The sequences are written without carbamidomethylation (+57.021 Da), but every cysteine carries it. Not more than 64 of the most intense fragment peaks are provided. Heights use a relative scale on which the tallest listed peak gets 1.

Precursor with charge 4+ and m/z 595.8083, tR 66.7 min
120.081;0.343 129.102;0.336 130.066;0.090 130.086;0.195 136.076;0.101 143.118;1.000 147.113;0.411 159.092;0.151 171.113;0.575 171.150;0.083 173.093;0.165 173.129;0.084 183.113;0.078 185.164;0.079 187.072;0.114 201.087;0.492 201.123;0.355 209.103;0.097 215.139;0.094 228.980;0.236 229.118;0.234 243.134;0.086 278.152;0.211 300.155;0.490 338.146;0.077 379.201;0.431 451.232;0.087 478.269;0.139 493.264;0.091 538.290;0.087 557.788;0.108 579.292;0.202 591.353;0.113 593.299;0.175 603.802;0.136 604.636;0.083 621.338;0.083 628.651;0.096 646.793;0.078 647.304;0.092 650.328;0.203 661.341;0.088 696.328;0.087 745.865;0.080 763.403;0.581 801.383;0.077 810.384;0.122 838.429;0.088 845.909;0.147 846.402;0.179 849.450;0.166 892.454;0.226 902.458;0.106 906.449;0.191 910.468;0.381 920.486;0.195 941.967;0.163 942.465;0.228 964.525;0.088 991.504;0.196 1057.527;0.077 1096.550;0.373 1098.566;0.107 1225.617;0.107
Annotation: 147.113 is y1 +K, 278.152 is y2 +M, 379.201 is y3 +T, 478.269 is y4 +V, 591.353 is y5 +L, 763.403 is y7 +GN(+0.98), 910.468 is y8 +F, 1096.550 is y9 +W, 906.449 is y15^2, 604.636 is y15^3, 941.967 is y16^2 +A, 991.504 is y17^2 +V, 661.341 is y17^3, 171.113 is b2 +VA, 300.155 is b3 +E, 129.102 is y1-H2O, 130.086 is y1-NH3, 892.454 is y8-H2O, 603.802 is y10-H2O^2, 143.118 is a2, 173.093 is internal AE-CO, 173.129 is internal VT-CO, 183.113 is internal VT-H2O, 201.087 is internal AE, 201.123 is internal VT, 209.103 is internal AH, 215.139 is internal EL-CO, 229.118 is internal EV, 243.134 is internal EL, 338.146 is internal AHE, 451.232 is internal AHEL, 120.081 is Imm-F, 159.092 is Imm-W, 942.465 is y16^2 iso1
ID: VAEVVAHELAHQWFGN(+0.98)LVTMK
Confidence: 95%
Modifications: deamidation on N16
Chemical formula: C109H166N28O30S
Calculated mass: 2379.2045 Da
Mass error: -0.2 ppm
Cleavages seen: 13 of 20
Observed mass: 2379.204 Da

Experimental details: Experimental condition: organism: Metallosphaera javensis; material: whole cells; treatment: none (host monoculture). Peptides were produced with trypsin as the protease. Spectra from Orbitrap Exploris 480, fragmentation method HCD.